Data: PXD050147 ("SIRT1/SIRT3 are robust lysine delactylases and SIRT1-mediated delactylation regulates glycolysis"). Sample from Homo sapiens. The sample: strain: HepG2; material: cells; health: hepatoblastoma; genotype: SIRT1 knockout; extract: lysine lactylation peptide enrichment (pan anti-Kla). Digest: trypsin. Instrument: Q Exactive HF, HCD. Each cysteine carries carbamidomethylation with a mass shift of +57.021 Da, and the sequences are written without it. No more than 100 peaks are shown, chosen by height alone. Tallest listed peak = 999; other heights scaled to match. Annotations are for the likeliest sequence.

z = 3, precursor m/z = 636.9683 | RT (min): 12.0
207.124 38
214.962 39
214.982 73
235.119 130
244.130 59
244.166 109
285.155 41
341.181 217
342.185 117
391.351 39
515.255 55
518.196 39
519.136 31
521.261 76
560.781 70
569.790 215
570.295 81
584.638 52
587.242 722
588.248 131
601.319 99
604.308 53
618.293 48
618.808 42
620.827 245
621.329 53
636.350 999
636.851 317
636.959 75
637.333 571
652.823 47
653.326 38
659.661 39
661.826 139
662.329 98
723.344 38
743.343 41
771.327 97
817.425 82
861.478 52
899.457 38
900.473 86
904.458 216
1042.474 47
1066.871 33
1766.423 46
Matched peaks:
y2 +PK 244.166
y4 +CK(+72.02) 604.308
y7 +GGV 817.425
y8 +S 904.458
y9^2 +H 521.261
y10^2 +P 569.790
y12^2 +PS 661.826
b5 587.242
b7 +PS 771.327
y10-18^2 560.781
y12-18^2 652.823
internal-PH-28 207.124
internal-PH 235.119
y10^2 13C 570.295
b5 13C 588.248
y12-18^2 13C 653.326
y12^2 13C 662.329
Best match: REEGDPSPHSGGVCK(+72.02)PK - possible